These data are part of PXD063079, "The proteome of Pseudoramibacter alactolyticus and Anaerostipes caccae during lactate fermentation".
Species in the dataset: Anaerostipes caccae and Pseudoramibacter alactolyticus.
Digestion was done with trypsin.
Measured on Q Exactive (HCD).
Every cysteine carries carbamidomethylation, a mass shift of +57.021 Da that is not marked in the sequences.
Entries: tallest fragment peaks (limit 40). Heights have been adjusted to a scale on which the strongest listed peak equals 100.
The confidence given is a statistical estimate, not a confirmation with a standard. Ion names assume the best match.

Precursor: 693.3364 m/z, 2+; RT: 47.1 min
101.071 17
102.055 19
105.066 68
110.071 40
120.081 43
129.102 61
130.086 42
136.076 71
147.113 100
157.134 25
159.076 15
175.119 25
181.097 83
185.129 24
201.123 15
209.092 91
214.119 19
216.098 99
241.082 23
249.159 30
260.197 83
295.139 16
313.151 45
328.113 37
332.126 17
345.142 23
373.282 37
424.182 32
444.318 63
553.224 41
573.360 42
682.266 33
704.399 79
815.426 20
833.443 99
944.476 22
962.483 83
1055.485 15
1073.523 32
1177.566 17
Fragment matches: y1 at 147.113, y7 at 833.443, internal SQ at 216.098, b2 at 209.092, a2 at 181.097, y8 at 962.483, y2 at 260.197, y6 at 704.399, y4 at 444.318, y1-18 at 129.102, internal PSQ at 313.151, y5 at 573.360, y1-17 at 130.086, b5 at 553.224, y3 at 373.282, b6 at 682.266, b4 at 424.182, y9-17 at 1073.523, internal AL-28 at 157.134, internal AL at 185.129, internal SQE at 345.142, y8-18 at 944.476, y7-18 at 815.426, imm. E at 102.055, y10 at 1177.566, imm. Q at 101.071, internal MEA at 332.126, internal PSQ-18 at 295.139
Suggested sequence: [-17.0265]-QPSQEEMEALLK (prob. 99%)
Modified residues: cyclisation to pyroglutamate on the N-terminus | Share of listed intensity explained: 77% | Protein match: Alcohol dehydrogenase, iron-dependent (HMP0721_2053, E6MJ68) | Taxon: Pseudoramibacter alactolyticus | Order not fixed by the main ion series: Q1-P2, S3-Q4